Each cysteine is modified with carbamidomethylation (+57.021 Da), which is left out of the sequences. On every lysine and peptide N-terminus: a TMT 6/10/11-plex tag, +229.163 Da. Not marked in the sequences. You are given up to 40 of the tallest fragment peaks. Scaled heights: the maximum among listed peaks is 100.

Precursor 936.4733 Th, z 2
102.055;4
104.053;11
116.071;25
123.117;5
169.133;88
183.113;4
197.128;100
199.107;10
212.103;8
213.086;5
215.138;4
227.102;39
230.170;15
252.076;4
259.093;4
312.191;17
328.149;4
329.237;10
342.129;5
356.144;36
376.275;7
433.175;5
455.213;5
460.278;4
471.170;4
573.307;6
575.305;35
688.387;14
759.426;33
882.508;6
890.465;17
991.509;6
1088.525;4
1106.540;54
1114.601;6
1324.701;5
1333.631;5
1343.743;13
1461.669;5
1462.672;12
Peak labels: 116.07 = y1, 215.14 = y2, 312.19 = y3, 329.24 = b1, 460.28 = b2, 575.31 = b3, 688.39 = b4, 759.43 = b5, 890.47 = b6, 991.51 = b7, 1106.54 = b8, 1461.67 = b11, 197.13 = y2-H2O, 1088.53 = b8-H2O, 342.13 = internal-DPE, 356.14 = internal-PEE, 455.21 = internal-PEEV, 471.17 = internal-DPEE, 102.06 = immonium E, 104.05 = immonium M, 230.17 = tag ion
Proposed sequence: VMDLAMTDPEEVPVP [0.99]
Modified residues: only the fixed ones
Intensity explained: 63%
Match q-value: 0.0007
Source protein: b(0,+)-type amino acid transporter 1 (NEMVEDRAFT_v1g236893, A7S3T4)
Protein positions: 494-508
Protein's organism: Nematostella vectensis
Observed mass: 1870.932 Da
Residues whose order the peaks leave open: P9-E11

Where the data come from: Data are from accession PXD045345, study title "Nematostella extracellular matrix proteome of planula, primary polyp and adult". The origin of the sample is Nematostella vectensis. Recorded for this sample: material: decellularized mesoglea (extracellular matrix). Digestion of the proteins employed trypsin. Source instrument: Q Exactive.